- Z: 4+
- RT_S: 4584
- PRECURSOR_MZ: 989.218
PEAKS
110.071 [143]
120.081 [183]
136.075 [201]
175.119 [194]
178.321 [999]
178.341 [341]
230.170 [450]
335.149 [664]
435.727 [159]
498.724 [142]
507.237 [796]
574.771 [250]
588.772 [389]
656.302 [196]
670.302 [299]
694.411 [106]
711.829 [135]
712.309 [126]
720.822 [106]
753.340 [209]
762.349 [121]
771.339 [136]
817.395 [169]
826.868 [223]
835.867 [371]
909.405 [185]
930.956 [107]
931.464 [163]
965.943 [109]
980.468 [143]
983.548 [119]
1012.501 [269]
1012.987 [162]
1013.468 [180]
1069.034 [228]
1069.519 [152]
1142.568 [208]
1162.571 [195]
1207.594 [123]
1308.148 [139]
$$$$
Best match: NEK(+229.16)C(+57.02)HDYYTTEFLYNLYSSEGK(+229.16)GVFDC(+57.02)R (confidence 0.90)
PTMs: a TMT 6/10/11-plex tag on K3, carbamidomethylation on C4, a TMT 6/10/11-plex tag on K22 and carbamidomethylation on C27
Chemical formula: C170[13C]8H259N41[15N]2O55S2
Share of listed intensity explained: 69%
Bond coverage: 13 of 27
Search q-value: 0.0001
Measured neutral mass: 3952.843 Da
Residues whose order the peaks leave open: N1-D6, N15-L16, Y17-K22, G23-D26
Fragment annotation:
- imm. H, 110.071
- imm. F, 120.081
- imm. Y, 136.075
- y1, 175.119
- intact tag, 230.170
- y2, 335.149
- b6-NH3++, 498.724
- b6++, 507.237
- b7++, 588.772
- b8++, 670.302
- b9-H2O++, 711.829
- b9-NH3++, 712.309
- b9++, 720.822
- y6, 753.340
- b10-H2O++, 762.349
- b10++, 771.339
- y12++, 817.395
- b11-H2O++, 826.868
- b11++, 835.867
- b12++, 909.405
- y14++, 930.956
- y14++ isotope, 931.464
- b13++, 965.943
- y15++, 1012.501
- b6, 1013.468
- y16++, 1069.034
- y17++, 1142.568
- y20++, 1308.148

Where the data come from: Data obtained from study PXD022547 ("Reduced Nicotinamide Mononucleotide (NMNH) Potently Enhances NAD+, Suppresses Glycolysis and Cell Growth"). This one is from Homo sapiens. Sample conditions: material: cultured cells. The digesting enzyme was trypsin. Instrument = Orbitrap Fusion Lumos; fragmentation = HCD.